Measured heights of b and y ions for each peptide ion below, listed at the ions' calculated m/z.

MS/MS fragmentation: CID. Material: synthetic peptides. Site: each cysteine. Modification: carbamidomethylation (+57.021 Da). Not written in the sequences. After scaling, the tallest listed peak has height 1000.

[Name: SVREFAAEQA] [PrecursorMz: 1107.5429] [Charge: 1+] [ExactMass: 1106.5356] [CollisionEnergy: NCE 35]
#Product m/z|I(rel)|Annotation
343.21|30|b3
472.25|60|b4
619.32|40|b5
690.36|60|b6
761.39|140|b7
890.44|1000|b8
921.44|70|y8
1018.50|310|b9
1020.51|30|y9

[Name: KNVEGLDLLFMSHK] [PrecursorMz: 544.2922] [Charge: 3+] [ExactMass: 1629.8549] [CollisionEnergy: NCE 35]
#Product m/z|I(rel)|Annotation
171.61|20|b3++
186.11|10|y3++
243.15|60|b2
251.63|30|y4++
284.17|50|y2
321.18|30|b6++
325.16|140|y5++
342.21|60|b3
371.20|130|y3
378.70|30|b7++
381.70|110|y6++
435.24|90|b8++
438.24|200|y7++
471.26|90|b4
491.78|70|b9++
495.76|90|y8++
502.24|320|y4
528.28|150|b5
552.30|20|y9++
565.32|40|b10++
580.81|60|y10++
630.84|160|b11++
641.36|80|b6
645.33|240|y11++
649.31|840|y5
674.35|60|b12++
694.87|250|y12++
742.88|100|b13++
751.89|1000|y13++
756.39|360|b7
762.40|220|y6
869.47|350|b8
875.48|60|y7
982.56|120|b9
990.51|40|y8
1160.61|20|y10
1289.66|20|y11

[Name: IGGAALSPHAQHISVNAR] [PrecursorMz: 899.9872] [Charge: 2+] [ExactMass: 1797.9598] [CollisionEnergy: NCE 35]
#Product m/z|I(rel)|Annotation
360.20|50|y3
370.21|50|b5
438.24|30|b10++
459.27|30|y4
483.29|30|b6
546.30|280|y5
566.80|120|y10++
570.32|20|b7
615.33|190|y11++
659.38|260|y6
667.38|20|b8
715.39|90|y13++
750.91|110|y14++
777.41|20|b16++
786.42|50|y15++
796.44|260|y7
804.44|70|b9
812.93|10|b17++
814.93|120|y16++
843.45|80|y17++
875.47|110|b10
924.50|210|y8
995.54|240|y9
1003.53|130|b11
1132.60|130|y10
1140.59|90|b12
1229.65|1000|y11
1253.67|200|b13
1316.68|380|y12
1340.71|20|b14
1429.77|50|y13
1439.78|50|b15
1500.80|10|y14
1553.82|20|b16
1624.86|30|b17

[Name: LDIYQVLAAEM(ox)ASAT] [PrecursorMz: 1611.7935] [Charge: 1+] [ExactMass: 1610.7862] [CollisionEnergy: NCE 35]
#Product m/z|I(rel)|Annotation
696.29|24|y7
732.39|36|b6
767.32|36|y8
845.48|60|b7
880.41|60|y9
916.51|179|b8
987.55|238|b9
1107.54|24|y11
1116.59|262|b10
1263.63|322|b11
1270.60|60|y12
1334.67|798|b12
1421.70|393|b13
1492.74|1000|b14